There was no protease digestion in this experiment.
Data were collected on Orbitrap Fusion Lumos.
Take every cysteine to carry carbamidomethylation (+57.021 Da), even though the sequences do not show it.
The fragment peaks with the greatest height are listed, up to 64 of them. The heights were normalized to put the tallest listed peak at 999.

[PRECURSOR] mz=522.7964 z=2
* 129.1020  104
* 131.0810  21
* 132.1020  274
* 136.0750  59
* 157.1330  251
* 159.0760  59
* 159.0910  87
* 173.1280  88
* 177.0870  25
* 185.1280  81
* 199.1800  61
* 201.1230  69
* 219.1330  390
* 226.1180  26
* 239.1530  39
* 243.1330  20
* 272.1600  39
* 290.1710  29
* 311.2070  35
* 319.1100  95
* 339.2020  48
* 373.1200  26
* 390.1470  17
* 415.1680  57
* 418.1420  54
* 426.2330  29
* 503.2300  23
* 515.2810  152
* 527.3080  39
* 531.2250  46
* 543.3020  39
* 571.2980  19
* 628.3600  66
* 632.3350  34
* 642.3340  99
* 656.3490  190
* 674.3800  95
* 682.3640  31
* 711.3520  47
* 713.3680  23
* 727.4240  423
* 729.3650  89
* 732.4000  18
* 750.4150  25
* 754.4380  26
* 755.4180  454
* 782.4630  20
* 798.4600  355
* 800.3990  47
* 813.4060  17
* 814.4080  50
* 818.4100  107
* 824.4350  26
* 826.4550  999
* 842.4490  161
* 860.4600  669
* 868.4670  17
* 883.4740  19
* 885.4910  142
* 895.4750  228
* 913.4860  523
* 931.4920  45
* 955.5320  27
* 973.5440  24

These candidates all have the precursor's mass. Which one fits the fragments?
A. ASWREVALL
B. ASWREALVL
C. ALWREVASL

C fits best. Counting the matched b and y ions gives 6 for A, 5 for B and 12 for C.

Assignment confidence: 99%
Explained peaks:
* 131.0810 = int(AS-CO)
* 132.1020 = y1
* 157.1330 = a2
* 159.0760 = int(AS)
* 159.0910 = Imm-W
* 185.1280 = b2
* 201.1230 = y2-H2O
* 219.1330 = y2
* 272.1600 = y3-H2O
* 290.1710 = y3
* 527.3080 = b4
* 571.2980 = int(WREV)
* 656.3490 = b5
* 674.3800 = y6
* 727.4240 = a6
* 755.4180 = b6
* 798.4600 = a7
* 826.4550 = b7
* 842.4490 = y7-H2O
* 860.4600 = y7
* 885.4910 = a8
* 895.4750 = b8-H2O
* 913.4860 = b8
* 955.5320 = y8-H2O
* 973.5440 = y8